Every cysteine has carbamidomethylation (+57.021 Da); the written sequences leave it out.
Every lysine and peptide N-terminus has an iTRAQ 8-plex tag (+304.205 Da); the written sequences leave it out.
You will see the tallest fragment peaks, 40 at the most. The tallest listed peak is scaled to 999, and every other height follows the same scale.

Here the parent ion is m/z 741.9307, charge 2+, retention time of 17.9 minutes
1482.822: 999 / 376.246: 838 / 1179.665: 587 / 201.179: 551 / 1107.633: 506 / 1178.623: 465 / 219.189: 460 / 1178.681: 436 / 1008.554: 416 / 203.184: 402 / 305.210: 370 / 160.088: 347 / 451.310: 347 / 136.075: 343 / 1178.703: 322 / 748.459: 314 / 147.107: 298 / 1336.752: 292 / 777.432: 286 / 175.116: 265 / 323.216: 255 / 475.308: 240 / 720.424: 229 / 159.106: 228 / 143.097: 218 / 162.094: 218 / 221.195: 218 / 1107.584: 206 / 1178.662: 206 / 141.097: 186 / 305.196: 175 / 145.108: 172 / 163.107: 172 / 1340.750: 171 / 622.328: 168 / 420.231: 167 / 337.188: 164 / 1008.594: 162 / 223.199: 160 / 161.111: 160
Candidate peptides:
1. AVTTAIQVGYR	almost certain
Modifications: only the fixed ones
Molecular formula: C59[13C]7H111N18[15N]O19
Bonds covered: 5 of 10
Peak annotations: 136.075 immonium Y, 175.116 y1, 376.246 b1, 622.328 y5, 748.459 b5, 1008.554 y9, 1107.633 y10

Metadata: Taxon: Arachis hypogaea. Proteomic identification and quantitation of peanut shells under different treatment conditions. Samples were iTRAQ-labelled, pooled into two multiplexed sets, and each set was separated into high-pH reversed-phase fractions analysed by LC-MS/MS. Recorded for this sample: run type: fraction series; material: shell; extract: high-pH reversed-phase peptide fraction; itraq channels: mixed treatment conditions. The digest was prepared with trypsin. Instrument | TripleTOF 5600.